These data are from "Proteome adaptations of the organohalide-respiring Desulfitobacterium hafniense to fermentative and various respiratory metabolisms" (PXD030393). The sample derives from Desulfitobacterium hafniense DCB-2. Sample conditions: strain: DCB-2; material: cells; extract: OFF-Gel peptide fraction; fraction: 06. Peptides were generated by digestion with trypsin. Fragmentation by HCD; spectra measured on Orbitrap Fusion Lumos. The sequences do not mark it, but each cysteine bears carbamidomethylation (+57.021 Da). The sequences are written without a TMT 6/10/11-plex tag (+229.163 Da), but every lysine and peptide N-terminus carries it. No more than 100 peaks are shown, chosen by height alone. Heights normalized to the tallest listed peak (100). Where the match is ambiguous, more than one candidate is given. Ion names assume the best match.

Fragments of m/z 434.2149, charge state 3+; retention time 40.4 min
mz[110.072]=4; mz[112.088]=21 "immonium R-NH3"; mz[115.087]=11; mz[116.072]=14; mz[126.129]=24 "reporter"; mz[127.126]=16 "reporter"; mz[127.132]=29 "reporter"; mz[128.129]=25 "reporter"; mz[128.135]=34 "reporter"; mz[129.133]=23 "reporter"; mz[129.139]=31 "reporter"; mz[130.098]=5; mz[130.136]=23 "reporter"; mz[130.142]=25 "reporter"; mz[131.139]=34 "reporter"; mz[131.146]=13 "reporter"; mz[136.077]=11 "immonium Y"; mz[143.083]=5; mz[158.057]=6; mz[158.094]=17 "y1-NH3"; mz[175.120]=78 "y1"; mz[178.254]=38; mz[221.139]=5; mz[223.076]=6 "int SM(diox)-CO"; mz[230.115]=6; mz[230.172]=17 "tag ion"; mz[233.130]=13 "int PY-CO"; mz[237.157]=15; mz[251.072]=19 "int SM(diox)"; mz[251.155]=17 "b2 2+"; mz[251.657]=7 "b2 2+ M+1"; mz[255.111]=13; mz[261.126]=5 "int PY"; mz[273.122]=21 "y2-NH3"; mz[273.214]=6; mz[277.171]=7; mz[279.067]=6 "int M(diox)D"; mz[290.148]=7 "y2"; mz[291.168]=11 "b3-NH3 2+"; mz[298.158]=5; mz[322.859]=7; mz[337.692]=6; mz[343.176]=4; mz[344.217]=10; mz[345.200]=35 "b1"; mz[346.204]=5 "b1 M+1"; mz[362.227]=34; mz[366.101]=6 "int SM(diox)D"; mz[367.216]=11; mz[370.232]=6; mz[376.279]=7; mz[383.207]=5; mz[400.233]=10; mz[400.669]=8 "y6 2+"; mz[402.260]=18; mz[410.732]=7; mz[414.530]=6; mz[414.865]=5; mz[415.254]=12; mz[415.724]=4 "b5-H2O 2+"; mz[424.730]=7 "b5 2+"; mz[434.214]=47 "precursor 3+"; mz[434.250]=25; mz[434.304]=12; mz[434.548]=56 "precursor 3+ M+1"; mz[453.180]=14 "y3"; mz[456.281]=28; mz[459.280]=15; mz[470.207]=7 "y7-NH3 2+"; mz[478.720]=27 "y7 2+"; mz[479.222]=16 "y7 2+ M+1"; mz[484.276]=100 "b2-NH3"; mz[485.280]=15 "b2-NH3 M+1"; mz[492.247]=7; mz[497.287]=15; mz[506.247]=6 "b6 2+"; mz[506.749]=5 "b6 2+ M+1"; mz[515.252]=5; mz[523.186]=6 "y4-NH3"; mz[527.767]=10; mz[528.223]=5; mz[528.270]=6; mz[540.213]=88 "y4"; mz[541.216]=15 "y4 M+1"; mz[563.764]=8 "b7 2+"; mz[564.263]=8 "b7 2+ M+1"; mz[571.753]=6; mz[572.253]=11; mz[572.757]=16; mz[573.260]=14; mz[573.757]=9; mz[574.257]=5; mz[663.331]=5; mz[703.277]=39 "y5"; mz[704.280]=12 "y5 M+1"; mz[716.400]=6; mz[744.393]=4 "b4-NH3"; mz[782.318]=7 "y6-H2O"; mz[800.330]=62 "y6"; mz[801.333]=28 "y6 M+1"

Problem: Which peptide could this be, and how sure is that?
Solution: DRPYSM(diox)DR
Confidence: 90%